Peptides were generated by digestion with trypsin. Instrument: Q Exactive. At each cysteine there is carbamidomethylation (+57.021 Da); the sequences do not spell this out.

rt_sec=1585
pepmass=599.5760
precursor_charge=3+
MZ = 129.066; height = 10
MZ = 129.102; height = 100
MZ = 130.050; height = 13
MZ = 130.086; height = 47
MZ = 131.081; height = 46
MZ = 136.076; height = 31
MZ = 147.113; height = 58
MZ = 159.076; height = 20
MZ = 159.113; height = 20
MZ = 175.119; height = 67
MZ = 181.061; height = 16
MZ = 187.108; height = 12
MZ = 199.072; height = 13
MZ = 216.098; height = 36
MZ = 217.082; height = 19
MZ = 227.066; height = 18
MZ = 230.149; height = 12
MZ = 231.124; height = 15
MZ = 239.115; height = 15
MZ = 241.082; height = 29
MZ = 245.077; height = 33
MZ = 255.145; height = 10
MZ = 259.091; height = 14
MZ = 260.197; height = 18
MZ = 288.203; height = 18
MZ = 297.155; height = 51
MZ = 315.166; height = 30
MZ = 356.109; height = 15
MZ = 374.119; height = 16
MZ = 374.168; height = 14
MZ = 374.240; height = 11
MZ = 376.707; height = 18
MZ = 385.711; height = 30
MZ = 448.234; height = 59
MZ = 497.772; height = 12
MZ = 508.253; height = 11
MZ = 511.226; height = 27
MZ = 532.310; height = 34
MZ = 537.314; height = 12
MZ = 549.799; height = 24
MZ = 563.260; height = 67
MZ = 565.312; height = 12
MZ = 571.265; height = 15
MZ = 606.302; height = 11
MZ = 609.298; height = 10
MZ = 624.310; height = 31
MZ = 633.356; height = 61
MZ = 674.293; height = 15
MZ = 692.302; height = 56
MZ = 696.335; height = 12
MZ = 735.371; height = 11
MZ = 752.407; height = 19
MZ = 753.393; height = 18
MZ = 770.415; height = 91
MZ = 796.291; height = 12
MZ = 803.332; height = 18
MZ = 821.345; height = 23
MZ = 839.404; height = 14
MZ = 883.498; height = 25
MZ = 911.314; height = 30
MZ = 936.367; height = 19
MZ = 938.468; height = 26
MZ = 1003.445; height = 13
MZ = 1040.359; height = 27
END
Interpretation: TKDEEEEDEEDCIR
Estimated probability: 99%
PTMs: only the fixed ones | Formula: C69H109N19O35S | Monoisotopic mass: 1795.7054 Da | Mass error: +0.4 ppm | Explained intensity: 23% | Backbone bonds with an ion: 8 of 13 | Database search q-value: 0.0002 | Observed mass: 1795.706 Da | Order not fixed by the main ion series: T1-K2, D3-E7
Fragment ions: {"175.119": "y1", "288.203": "y2", "448.234": "y3", "563.260": "y4", "692.302": "y5", "821.345": "y6", "936.367": "y7", "230.149": "b2", "674.293": "y5-H2O", "803.332": "y6-H2O", "356.109": "int DEE-H2O", "374.119": "int DEE"}